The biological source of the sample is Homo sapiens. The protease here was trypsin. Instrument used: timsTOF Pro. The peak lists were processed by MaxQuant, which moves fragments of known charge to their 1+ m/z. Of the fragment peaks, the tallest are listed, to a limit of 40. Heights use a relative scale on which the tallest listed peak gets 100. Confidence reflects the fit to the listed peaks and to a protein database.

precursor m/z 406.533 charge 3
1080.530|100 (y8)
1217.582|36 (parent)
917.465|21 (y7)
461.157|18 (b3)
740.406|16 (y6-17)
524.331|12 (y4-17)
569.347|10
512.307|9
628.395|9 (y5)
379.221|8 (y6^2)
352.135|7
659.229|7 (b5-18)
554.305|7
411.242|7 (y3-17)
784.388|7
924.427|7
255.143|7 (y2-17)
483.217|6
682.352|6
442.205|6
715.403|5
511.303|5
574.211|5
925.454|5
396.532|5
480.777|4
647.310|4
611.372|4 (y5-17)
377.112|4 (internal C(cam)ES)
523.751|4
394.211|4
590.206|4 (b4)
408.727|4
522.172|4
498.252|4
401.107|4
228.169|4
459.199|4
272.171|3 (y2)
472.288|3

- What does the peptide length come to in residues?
  9 residues in total.

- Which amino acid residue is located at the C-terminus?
  Arginine (R).

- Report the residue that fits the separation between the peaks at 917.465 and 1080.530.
  The peaks are 163.065 apart, matching tyrosine (Y) with residue mass 163.063.

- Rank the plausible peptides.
  HYC(cam)ESLRPR
Chance of being right: 99%

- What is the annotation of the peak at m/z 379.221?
  Ion y6^2 is the peak at m/z 379.221: the last 6 residues (ESLRPR), charge 2+.

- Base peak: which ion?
  The peak at m/z 1080.530 is assigned to y8, which represents the last 8 residues (YCESLRPR), charge 1+.

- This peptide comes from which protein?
  LIM and cysteine-rich domains protein 1 (LMCD1, Q9NZU5), residues 299 to 307.

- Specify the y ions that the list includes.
  y2, y5, y6, y7 and y8.